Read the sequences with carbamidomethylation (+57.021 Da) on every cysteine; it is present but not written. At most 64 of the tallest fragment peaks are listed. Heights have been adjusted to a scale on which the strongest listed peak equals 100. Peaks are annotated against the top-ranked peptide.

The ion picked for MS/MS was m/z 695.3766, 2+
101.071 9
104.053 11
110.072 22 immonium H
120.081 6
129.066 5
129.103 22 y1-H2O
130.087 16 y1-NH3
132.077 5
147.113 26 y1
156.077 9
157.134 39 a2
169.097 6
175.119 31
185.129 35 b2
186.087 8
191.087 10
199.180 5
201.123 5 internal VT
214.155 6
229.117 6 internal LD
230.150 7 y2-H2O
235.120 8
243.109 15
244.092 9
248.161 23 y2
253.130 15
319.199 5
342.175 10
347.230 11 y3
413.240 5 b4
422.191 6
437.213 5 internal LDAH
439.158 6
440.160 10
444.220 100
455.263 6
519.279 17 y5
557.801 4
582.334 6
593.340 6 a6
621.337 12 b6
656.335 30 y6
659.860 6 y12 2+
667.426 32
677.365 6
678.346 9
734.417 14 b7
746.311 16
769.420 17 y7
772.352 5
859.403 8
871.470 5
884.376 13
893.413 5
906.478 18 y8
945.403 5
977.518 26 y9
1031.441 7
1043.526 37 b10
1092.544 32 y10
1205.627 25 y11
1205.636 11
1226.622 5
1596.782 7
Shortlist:
* ALLDAHLHGDVTK: very strong
Modifications: none
Molecular formula: C61H100N18O19
Calculated monoisotopic mass: 1388.7412 Da
Error: -1.8 ppm
Intensity explained: 51%
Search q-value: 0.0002
Source protein: 4-hydroxy-tetrahydrodipicolinate synthase (dapA2, A0ABY3YXS4)
Precursor neutral mass: 1388.739 Da

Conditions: This sample is of Streptomyces rimosus subsp. rimosus origin. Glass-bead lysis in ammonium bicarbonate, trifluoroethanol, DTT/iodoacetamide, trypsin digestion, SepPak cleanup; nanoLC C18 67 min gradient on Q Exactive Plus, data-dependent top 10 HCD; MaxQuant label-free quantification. Experimental condition: material: cells. Digestion of the proteins employed trypsin. Where isotope peaks gave a fragment's charge, it was converted to its singly charged m/z.